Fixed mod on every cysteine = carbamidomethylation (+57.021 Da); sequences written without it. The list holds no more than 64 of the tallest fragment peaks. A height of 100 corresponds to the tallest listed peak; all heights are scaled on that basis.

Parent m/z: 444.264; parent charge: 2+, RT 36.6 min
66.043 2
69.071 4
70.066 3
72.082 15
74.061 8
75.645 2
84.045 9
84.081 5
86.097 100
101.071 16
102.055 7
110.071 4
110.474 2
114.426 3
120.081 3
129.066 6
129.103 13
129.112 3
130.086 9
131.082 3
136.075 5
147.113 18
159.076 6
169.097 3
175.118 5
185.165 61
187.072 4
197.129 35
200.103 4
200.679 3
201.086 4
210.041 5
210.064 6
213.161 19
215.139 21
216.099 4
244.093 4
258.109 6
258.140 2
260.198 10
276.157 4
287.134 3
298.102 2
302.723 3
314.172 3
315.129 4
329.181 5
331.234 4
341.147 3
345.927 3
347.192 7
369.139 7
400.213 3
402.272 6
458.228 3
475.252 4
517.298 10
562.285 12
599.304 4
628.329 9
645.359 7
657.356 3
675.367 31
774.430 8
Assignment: IVLSQAEK
How sure: good, 95%
Chemical formula: C39H70N10O13
Monoisotopic mass: 886.5124 Da
Bond coverage: 7 of 7
Matched peaks:
66.043 2 ?
69.071 4 ?
70.066 3 ?
72.082 15 immonium V
74.061 8 ?
75.645 2 ?
84.045 9 immonium E-H2O
84.081 5 immonium K-NH3
86.097 100 immonium L/I
101.071 16 immonium Q
102.055 7 immonium E
110.071 4 ?
110.474 2 ?
114.426 3 ?
120.081 3 ?
129.066 6 ?
129.103 13 y1-H2O
129.112 3 ?
130.086 9 y1-NH3
131.082 3 ?
136.075 5 ?
147.113 18 y1
159.076 6 ?
169.097 3 ?
175.118 5 ?
185.165 61 a2
187.072 4 ?
197.129 35 ?
200.103 4 QA internal
200.679 3 ?
201.086 4 AE internal
210.041 5 ?
210.064 6 ?
213.161 19 b2
215.139 21 ?
216.099 4 SQ internal
244.093 4 ?
258.109 6 ?
258.140 2 ?
260.198 10 ?
276.157 4 y2
287.134 3 SQA internal
298.102 2 ?
302.723 3 ?
314.172 3 ?
315.129 4 ?
329.181 5 y3-H2O
331.234 4 ?
341.147 3 ?
345.927 3 ?
347.192 7 y3
369.139 7 ?
400.213 3 ?
402.272 6 ?
458.228 3 y4-NH3
475.252 4 y4
517.298 10 ?
562.285 12 y5
599.304 4 ?
628.329 9 ?
645.359 7 ?
657.356 3 y6-H2O
675.367 31 y6
774.430 8 y7

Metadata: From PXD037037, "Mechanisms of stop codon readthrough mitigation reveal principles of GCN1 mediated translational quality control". The study covers Caenorhabditis elegans and Homo sapiens. Enzyme used for proteolysis: trypsin. The peptide ions were fragmented by HCD; the mass spectrometer was Q Exactive HF.